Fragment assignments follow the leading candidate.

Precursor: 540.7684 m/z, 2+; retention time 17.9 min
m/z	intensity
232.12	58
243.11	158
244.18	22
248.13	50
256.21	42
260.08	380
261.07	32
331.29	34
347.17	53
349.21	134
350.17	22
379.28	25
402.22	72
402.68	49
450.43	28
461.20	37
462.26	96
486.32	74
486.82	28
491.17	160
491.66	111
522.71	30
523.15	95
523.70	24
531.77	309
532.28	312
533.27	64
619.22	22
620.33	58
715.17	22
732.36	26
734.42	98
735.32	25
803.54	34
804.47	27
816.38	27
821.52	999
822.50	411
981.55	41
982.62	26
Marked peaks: 248.13 -> y2+, 349.21 -> y3+, 462.26 -> y4+, 620.33 -> y6+, 734.42 -> y7+, 821.52 -> y8+, 981.55 -> y9+, 491.17 -> y9++, 260.08 -> b2+, 347.17 -> b3+, 461.20 -> b4+, 619.22 -> b6+, 732.36 -> b7+, 331.29 -> y3-H2O+, 803.54 -> y8-H2O+, 243.11 -> b2-NH3+, 816.38 -> b8-NH3+, 232.12 -> a2+, 531.77 -> precursor-H2O++, 350.17 -> y3+ iso1, 735.32 -> y7+ iso1, 822.50 -> y8+ iso1, 982.62 -> y9+ iso1
Best hit: VC[+57.0215]SNSALTTK 99%
Calculated monoisotopic mass: 1079.5281 Da
Precursor error: -5.4 ppm
Share of listed intensity explained: 76%
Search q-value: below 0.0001
From protein: Fibronectin type-III domain-containing protein (AB1Y20_005162, A0AB34J5E3)
Protein positions: 331-340
Organism: Prymnesium parvum
Precursor neutral mass: 1079.522 Da
Residues the ladder does not order: S5-A6, T9-K10

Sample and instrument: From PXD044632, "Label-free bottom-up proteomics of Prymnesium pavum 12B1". In terms of species, the sample is from Prymnesium parvum. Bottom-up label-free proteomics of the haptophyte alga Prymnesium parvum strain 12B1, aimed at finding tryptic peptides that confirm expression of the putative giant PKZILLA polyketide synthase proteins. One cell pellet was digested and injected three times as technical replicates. Digestion enzyme: trypsin. Spectra were recorded on Orbitrap Fusion using CID fragmentation. Low-resolution MS/MS; allow 0.5 m/z on fragment masses.